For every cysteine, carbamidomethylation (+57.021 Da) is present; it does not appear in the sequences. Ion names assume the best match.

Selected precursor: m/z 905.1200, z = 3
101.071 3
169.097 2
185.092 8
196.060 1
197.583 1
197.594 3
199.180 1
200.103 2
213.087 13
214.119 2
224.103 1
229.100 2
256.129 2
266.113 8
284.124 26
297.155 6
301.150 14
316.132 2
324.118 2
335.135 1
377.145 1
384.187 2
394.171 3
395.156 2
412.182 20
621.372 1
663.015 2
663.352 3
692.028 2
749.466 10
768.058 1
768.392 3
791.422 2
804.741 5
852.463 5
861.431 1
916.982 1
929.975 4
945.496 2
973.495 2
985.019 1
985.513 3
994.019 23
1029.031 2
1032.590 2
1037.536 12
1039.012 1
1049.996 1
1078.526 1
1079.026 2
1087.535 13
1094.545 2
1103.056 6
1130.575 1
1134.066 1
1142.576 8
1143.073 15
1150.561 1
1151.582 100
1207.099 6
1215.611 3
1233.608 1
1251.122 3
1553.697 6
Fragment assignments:
Q immonium: 101.071
PA internal: 169.097
a2: 185.092
AQ internal: 200.103
b2: 213.087
PM internal: 229.100
a3: 256.129
b3-H2O: 266.113
b3: 284.124
PAQ internal: 297.155
ATQ internal: 301.150
PMS internal: 316.132
a4: 384.187
b4-H2O: 394.171
b4-NH3: 395.156
b4: 412.182
y6: 749.466
y16++: 852.463
y17++: 916.982
y18++: 945.496
y19-H2O++: 985.019
y19-NH3++: 985.513
y19++: 994.019
y20-NH3++: 1029.031
y9: 1032.590
y20++: 1037.536
y21-NH3++: 1094.545
y21++: 1103.056
y22-H2O++: 1142.576
y22-NH3++: 1143.073
y22++: 1151.582
y23-NH3++: 1207.099
y23++: 1215.611
y24++: 1251.122
Putative IDs: {"DPAQPMSPGEATQSGARPADRYGLLK": 0.90}
Mods: none | Molecular formula: C115H185N35O39S | Theoretical neutral mass: 2712.3290 Da | Intensity explained: 82% | Species: Homo sapiens

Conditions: This sample is of Homo sapiens origin. Experimental condition: strain: HEK293; material: cells; extract: total proteome; method: SILAC labelling; fraction: 02. Peptides were generated by digestion with trypsin. Peptide fragmentation: HCD.